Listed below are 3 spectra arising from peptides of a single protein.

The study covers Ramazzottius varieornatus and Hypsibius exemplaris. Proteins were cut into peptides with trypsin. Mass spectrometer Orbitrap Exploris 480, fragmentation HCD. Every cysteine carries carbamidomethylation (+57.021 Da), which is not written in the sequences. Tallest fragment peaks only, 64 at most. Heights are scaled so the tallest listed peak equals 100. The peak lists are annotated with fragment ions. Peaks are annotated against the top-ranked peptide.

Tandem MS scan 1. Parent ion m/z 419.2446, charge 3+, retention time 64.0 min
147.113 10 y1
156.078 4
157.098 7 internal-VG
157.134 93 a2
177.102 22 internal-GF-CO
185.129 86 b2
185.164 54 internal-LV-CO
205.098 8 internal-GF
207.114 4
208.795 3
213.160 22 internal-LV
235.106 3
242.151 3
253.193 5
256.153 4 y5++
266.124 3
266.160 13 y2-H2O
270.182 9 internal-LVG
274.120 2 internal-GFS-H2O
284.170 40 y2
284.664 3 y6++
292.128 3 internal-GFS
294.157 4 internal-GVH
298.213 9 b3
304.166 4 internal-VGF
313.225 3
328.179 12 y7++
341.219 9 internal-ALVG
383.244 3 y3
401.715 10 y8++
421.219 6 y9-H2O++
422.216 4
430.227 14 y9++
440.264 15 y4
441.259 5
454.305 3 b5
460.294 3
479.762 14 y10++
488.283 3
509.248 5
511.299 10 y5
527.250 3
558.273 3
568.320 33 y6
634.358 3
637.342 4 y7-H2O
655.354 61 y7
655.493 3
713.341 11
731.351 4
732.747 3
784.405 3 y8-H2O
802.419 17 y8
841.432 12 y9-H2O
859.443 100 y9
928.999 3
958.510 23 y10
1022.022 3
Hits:
1. IALVGFSGAGVHK (99%)

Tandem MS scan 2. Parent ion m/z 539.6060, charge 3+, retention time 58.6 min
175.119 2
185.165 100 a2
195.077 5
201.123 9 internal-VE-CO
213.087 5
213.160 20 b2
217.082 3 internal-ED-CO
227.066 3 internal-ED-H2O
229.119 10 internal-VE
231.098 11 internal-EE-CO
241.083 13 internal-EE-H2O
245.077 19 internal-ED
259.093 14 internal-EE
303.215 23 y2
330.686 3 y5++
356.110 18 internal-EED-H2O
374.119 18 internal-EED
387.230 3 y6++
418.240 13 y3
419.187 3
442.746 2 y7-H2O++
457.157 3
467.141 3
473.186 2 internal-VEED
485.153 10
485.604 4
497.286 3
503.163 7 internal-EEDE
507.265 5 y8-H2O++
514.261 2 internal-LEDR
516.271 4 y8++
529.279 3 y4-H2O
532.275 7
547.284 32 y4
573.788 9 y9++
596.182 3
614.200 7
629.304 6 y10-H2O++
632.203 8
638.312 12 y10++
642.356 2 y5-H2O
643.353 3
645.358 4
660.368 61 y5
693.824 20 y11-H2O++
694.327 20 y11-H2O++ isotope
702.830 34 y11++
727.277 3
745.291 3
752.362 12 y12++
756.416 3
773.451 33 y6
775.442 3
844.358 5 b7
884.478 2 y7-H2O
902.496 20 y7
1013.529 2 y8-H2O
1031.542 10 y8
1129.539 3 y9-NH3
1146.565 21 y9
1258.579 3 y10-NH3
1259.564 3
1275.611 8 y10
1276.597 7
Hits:
1. LVEEDEEILEDRK (99%)

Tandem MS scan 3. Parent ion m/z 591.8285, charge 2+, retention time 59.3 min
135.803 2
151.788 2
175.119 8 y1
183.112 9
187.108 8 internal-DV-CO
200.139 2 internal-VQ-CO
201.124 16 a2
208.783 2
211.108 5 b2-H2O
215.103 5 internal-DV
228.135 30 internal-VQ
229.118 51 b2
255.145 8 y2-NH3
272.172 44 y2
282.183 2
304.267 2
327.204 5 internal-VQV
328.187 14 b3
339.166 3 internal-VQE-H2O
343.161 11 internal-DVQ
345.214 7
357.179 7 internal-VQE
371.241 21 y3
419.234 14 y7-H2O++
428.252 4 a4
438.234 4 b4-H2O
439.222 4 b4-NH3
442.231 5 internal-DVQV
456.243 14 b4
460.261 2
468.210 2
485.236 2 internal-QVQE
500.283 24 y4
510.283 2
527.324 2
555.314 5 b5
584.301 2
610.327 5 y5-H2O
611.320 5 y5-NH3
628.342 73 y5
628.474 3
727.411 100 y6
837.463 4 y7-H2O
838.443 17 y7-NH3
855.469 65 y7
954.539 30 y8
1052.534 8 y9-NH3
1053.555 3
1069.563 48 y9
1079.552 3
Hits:
1. IDVQVQEVPR (99%)

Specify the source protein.
Apolipoprotein B-100 (BV898_00099, A0A1W0XEP6, Hypsibius exemplaris).